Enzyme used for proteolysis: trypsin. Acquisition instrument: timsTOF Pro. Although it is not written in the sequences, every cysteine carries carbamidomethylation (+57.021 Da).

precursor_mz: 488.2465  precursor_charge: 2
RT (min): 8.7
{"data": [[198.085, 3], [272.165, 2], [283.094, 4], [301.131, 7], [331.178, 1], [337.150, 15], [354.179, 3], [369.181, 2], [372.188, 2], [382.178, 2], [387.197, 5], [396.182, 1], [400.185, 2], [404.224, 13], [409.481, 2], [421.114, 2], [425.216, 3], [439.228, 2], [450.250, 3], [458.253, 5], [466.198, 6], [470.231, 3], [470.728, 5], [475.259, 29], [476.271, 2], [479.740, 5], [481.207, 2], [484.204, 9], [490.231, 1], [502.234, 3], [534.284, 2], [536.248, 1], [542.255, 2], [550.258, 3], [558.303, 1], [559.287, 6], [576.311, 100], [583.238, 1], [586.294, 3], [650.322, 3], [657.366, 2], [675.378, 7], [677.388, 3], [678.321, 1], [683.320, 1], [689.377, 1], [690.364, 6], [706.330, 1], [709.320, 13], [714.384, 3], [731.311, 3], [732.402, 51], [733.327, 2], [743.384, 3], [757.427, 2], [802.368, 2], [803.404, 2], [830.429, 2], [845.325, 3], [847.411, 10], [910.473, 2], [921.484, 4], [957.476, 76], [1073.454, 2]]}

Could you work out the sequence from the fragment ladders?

The precursor ion (m/z 488.2465, charge 2+) has a neutral mass of 974.478 Da.

Series: y; read from: C-terminus; start: water plus a proton (19.018):
y? 404.224: +385.206 = a gap of unknown composition
y? 475.259: +71.035 = A
y? 576.311: +101.052 = T
y? 675.378: +99.067 = V
y? 732.402: +57.024 = G
y? 847.411: +115.009 = D
Spacing between the final y ion and MH+: 128.07 = Q

Reading, N- to C-terminus: QDGVTA[385.206] (unresolved stretches are given as masses).

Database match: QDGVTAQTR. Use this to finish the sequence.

385.206: QTR, 385.207 by calculation
The peptide's calculated mass is 974.478 Da.

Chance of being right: 99%
Fragment assignments: y3 404.224, y4 475.259, y5 576.311, y6 675.378, y7 732.402, y8 847.411, b4 400.185, y3-NH3 387.197, y5-H2O 558.303, y5-NH3 559.287, y6-H2O 657.366, y7-H2O 714.384, b4-H2O 382.178, b5-NH3 484.204, a4 372.188, precursor-NH3++ 479.740